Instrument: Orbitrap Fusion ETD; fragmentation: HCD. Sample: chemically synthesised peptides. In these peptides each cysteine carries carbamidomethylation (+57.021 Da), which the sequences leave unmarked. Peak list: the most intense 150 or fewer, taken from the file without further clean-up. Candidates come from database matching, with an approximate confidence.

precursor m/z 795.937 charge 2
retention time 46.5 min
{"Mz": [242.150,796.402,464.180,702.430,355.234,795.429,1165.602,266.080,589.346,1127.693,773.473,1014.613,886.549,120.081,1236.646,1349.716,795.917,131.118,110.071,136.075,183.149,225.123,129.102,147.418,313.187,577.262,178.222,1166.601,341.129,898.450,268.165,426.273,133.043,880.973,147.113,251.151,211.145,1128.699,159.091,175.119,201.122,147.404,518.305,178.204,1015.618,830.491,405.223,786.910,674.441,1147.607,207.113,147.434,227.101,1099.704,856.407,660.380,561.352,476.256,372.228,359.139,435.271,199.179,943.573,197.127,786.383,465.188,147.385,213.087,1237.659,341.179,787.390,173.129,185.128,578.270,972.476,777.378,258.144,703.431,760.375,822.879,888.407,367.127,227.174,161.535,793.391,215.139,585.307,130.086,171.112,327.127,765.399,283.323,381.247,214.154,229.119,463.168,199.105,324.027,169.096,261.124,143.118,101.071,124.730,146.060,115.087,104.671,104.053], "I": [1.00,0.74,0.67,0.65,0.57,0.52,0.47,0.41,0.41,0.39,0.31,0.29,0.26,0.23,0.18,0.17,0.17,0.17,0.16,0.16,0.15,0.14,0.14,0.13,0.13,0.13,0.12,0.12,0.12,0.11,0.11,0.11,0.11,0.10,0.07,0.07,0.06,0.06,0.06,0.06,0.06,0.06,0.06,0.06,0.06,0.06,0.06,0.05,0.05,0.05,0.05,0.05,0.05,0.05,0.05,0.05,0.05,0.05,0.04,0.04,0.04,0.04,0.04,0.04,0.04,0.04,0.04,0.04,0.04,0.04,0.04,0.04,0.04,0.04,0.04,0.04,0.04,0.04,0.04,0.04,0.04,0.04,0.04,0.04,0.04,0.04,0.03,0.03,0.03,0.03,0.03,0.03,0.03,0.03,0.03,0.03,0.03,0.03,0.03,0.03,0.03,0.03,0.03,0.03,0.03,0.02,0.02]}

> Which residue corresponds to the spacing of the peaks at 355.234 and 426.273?
The distance between the peaks is 71.039, which fits the residue mass of alanine (A), 71.037.

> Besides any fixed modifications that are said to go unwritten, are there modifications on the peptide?
No, none to report.

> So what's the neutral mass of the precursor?
1589.859 Da; that is (m/z − 1.00728) times 2.

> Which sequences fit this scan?
IQLAPAVHLALPTCS
Estimated probability: 99%

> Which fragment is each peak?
[(266.080, "y2 +CS"), (367.127, "y3 +T"), (464.180, "y4 +P"), (577.262, "y5 +L"), (898.450, "y8 +HLA"), (1165.602, "y11 +PAV"), (1236.646, "y12 +A"), (1349.716, "y13 +L"), (242.150, "b2 +IQ"), (355.234, "b3 +L"), (426.273, "b4 +A"), (830.491, "b8"), (943.573, "b9 +L"), (1014.613, "b10 +A"), (1127.693, "b11 +L"), (1147.607, "y11-H2O"), (225.123, "b2-NH3"), (214.154, "a2"), (1099.704, "a11"), (143.118, "int(AV-CO)"), (169.096, "int(AP)"), (171.112, "int(AV)"), (183.149, "int(LP-CO)"), (185.128, "int(LA)"), (199.105, "int(PT)"), (211.145, "int(LP)"), (251.151, "int(HL)"), (268.165, "int(PAV)"), (313.187, "int(QLA)"), (341.129, "int(PTC-H2O)"), (359.139, "int(PTC)"), (405.223, "int(PAVH)"), (435.271, "int(HLAL)"), (518.305, "int(PAVHL)"), (589.346, "int(PAVHLA)"), (101.071, "imm. Q"), (110.071, "imm. H"), (133.043, "imm. C(cam)"), (465.188, "y4 isotope"), (578.270, "y5 isotope"), (1015.618, "b10 isotope"), (1128.699, "b11 isotope"), (1166.601, "y11 isotope"), (1237.659, "y12 isotope")]